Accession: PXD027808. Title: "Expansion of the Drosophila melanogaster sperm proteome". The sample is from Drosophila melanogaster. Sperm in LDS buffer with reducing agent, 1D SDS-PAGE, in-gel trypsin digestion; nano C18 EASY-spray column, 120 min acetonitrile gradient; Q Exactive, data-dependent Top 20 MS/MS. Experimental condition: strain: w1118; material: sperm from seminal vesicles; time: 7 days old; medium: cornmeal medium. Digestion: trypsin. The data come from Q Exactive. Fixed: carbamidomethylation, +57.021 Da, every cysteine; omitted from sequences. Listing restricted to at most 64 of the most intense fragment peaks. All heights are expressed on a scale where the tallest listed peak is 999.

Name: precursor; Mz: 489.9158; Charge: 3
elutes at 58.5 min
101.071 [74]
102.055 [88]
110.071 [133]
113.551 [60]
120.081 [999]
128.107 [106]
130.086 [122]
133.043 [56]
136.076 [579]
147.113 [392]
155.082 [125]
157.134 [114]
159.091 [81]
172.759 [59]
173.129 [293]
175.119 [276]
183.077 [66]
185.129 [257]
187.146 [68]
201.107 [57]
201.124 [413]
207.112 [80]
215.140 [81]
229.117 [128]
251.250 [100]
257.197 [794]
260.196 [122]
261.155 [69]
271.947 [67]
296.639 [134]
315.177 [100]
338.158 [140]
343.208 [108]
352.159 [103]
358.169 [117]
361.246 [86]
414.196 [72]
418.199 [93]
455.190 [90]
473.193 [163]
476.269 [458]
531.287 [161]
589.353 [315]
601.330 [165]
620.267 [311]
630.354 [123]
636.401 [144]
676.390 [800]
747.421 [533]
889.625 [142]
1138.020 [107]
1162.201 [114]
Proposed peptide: N[Deamidated]GKGDFTASIDTLK, probability 95%
Theoretical neutral mass: 1466.7253 Da | Intensity explained: 53% | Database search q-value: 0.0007 | Protein: Apolipophorins (apolpp, Q9V496) | Species: Drosophila melanogaster | Neutral mass: 1466.726 Da
Annotated peaks: 120.081 (imm(F)) | 130.086 (y1-17) | 147.113 (y1) | 173.129 (int SI-28) | 201.124 (int SI) | 215.140 (int TL) | 229.117 (int ID) | 260.196 (y2) | 352.159 (b7-18^2) | 358.169 (b4) | 361.246 (y3) | 455.190 (b5-18) | 473.193 (b5) | 476.269 (y4) | 589.353 (y5) | 620.267 (b6) | 676.390 (y6) | 747.421 (y7)